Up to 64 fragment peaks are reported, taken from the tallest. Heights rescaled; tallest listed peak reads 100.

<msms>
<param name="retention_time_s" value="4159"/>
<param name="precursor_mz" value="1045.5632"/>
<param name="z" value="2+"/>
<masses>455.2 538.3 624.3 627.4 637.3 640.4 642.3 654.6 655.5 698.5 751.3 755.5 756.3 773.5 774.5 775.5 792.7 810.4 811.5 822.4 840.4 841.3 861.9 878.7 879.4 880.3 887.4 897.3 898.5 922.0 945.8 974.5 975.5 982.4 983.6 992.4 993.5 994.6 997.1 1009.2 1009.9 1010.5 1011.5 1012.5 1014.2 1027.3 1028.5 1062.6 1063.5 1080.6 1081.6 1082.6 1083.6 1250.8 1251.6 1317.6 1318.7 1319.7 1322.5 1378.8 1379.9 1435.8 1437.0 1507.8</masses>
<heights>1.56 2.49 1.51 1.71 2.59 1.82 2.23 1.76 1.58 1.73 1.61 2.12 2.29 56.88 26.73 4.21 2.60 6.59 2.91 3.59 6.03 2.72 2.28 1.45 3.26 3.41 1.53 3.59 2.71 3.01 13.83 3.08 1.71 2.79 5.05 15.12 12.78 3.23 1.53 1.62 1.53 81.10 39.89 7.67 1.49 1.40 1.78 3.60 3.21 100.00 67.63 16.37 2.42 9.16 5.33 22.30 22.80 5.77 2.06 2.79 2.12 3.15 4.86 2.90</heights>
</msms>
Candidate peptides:
1. EAPASGAAGGAGIPPIPPVDFAK (high)
Formula: C95H148N24O29
Error: +13.1 ppm
Share of listed intensity explained: 80%
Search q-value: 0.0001
Neutral mass: 2089.112 Da
Order not shown by the fragments: E1-A2, P3-A8, G10-A11, P15-I16, P17-K23
Ion assignments: 1080.6: y10 | 1010.5: b13 | 1081.6: y10 M+1 | 773.5: y7 | 1011.5: b13 M+1 | 774.5: y7 M+1 | 1318.7: b16 M+1 | 1317.6: b16 | 992.4: b13-H2O | 945.8: y21²⁺ | 1250.8: y12 | 840.4: b11 | 1251.6: y12 M+1 | 983.6: y9 | 1062.6: y10-H2O | 897.3: b12 | 822.4: b11-H2O | 879.4: b12-H2O | 1435.8: y15 | 1378.8: y14 | 841.3: b11 M+1 | 637.3: b8-H2O | 755.5: y7-H2O | 1379.9: y14 M+1 | 751.3: b10-H2O

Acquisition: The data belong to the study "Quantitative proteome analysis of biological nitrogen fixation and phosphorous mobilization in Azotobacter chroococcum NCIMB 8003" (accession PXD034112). Sample details: organism: Azotobacter chroococcum; strain: NCIMB 8003; material: cells. Proteolysis was carried out with trypsin. Spectra were recorded on Orbitrap Fusion using CID fragmentation. Fragment tolerance: 0.5 m/z.